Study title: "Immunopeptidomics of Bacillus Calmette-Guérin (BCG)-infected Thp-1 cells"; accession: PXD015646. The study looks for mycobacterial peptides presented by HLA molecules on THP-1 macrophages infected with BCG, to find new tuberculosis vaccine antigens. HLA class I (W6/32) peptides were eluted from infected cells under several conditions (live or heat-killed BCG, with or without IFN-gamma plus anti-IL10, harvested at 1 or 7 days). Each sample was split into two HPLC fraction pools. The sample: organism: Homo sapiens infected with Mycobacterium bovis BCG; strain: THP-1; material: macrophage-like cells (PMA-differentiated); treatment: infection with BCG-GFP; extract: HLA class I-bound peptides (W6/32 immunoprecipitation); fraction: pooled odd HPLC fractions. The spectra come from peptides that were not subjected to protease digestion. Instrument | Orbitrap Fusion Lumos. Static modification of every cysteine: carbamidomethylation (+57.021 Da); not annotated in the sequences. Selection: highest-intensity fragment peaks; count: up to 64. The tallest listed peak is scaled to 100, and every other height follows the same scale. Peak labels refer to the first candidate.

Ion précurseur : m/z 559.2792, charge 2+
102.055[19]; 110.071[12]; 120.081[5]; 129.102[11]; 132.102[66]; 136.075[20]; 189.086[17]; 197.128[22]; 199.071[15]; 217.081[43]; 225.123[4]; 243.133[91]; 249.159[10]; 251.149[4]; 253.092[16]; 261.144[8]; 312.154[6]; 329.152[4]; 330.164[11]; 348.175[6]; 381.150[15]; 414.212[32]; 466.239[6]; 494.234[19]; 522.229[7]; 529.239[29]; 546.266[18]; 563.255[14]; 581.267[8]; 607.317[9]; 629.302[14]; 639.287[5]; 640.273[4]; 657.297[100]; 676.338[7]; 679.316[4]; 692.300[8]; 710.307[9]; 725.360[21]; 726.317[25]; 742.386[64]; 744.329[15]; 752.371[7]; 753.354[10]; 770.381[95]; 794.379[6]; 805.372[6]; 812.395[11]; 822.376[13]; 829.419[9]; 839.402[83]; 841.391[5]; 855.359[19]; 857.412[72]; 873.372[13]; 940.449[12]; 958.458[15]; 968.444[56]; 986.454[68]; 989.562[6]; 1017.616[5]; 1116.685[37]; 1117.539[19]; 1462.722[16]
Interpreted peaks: y1 +L (132.10); y2 +E (261.14); y3 +S (348.18); b3 +YLH (414.21); b4 +D (529.24); b5 +Q (657.30); b5(2+) (329.15); b6 +L (770.38); b7 +S (857.41); b8 +E (986.45); y2-H2O (243.13); y3-H2O (330.16); b5-H2O (639.29); b5-NH3 (640.27); b6-H2O (752.37); b6-NH3 (753.35); b7-H2O (839.40); b8-H2O (968.44); a2 (249.16); a5 (629.30); a6 (742.39); a7 (829.42); a8 (958.46); int(SE-CO) (189.09); int(SE-H2O) (199.07); int(SE) (217.08); int(LH) (251.15); int(HD) (253.09); int(HDQ) (381.15); int(LHDQ) (494.23); immonium E (102.06); immonium H (110.07); immonium Y (136.08)
Match: YLHDQLSEL [very high, 99%]
Formula: C50H76N12O17
Theoretical neutral mass: 1116.5451 Da
Order not shown by the fragments: Y1-H3